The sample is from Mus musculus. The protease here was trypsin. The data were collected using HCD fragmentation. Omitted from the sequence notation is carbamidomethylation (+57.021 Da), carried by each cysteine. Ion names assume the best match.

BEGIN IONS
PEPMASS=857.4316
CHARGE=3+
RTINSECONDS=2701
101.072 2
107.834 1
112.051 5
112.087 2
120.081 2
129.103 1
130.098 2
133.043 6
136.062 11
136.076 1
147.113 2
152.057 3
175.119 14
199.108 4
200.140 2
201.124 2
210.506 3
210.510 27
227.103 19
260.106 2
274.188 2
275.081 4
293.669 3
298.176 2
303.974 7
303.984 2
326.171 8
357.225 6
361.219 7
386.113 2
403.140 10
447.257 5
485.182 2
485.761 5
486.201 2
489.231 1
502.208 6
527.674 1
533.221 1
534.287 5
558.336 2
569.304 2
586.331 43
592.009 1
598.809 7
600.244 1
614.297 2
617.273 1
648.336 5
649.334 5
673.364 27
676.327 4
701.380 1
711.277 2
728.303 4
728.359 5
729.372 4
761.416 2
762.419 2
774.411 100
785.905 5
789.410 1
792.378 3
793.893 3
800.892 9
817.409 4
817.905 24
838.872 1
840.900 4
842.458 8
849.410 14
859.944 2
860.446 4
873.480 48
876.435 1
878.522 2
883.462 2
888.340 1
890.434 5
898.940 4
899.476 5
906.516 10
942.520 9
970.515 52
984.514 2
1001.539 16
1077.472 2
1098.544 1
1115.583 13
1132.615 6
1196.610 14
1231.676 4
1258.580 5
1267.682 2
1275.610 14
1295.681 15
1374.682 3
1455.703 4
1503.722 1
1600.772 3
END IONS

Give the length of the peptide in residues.
24 residues.

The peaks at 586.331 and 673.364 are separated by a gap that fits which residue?
They sit 87.033 apart, and that matches serine (S) (residue mass 87.032).

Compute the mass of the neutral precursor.
Evaluating 3 × (m/z − 1.00728) gives 2569.273 Da.

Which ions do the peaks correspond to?
175.12: y1
274.19: y2
361.22: y3
586.33: y5
293.67: y5++
673.36: y6
774.41: y7
873.48: y8
1001.54: y9
1115.58: y10
1275.61: y11
1374.68: y12
1503.72: y13
1600.77: y14
800.89: y14++
201.12: b2
357.23: b3
729.37: b7
842.46: b8
899.48: b9
970.52: b10
485.76: b10++
534.29: b11++
1196.61: b12
598.81: b12++
1295.68: b13
1455.70: b14
728.36: b14++
849.41: b16++
898.94: b17++
569.30: y5-NH3
984.51: y9-NH3
1258.58: y11-NH3
792.38: y14-NH3++
906.52: b10-CH4SO
1132.62: b12-CH4SO
1231.68: b13-CH4SO
840.90: b16-NH3++
890.43: b17-NH3++
701.38: a7
942.52: a10
1267.68: a13
199.11: int PE-CO
227.10: int PE
260.11: int VC
275.08: int CN
326.17: int PEV
403.14: int CNQ
486.20: int PEVC
502.21: int VCNQ
600.24: int PEVCN
728.30: int PEVCNQ
101.07: imm Q
112.09: imm R-NH3
133.04: imm C(cam)

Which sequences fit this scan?
LSRPGM[Oxidation]ALGAPEVCNQVTSPQSVR
Estimated probability: 0.99

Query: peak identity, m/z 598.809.
m/z 598.809 is identified as b12++, representing the first 12 residues (LSRPGMALGAPE), charge 2+.

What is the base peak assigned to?
The identity of the m/z 774.411 peak is y7: the last 7 residues (TSPQSVR), charge 1+.